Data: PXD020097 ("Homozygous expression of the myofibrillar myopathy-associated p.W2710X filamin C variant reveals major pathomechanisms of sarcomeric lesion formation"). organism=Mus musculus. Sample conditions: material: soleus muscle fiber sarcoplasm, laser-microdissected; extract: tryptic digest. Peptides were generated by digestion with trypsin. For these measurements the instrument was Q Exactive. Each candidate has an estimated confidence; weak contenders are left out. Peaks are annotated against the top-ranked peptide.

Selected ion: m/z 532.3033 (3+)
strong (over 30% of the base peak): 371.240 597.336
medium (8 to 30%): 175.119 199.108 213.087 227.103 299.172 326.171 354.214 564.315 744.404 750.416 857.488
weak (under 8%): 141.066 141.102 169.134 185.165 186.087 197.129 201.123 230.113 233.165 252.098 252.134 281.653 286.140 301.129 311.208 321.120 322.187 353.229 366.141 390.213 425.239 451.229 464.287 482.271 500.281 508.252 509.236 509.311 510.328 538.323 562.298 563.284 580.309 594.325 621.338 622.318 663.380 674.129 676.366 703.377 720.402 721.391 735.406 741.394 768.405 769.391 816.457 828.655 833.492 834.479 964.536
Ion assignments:
internal PV-CO 169.13
y1 175.12
b1 186.09
internal PV 197.13
internal PE-CO 199.11
internal PD 213.09
internal PE 227.10
y5++ 299.17
internal PDI 326.17
y3-H2O 353.23
y3-NH3 354.21
y3 371.24
internal PDIV 425.24
y4-H2O 482.27
y4 500.28
b4-H2O 508.25
b4-NH3 509.24
internal PDIVL 538.32
y5-NH3 580.31
y5 597.34
b5-H2O 621.34
b5-NH3 622.32
b6-H2O 720.40
b6-NH3 721.39
y6 744.40
b7-H2O 833.49
b7-NH3 834.48
y7 857.49
Best hit: (+57.02)-QKPDIVLFPEPVR
Probability correct: 70%
Runners-up: n/a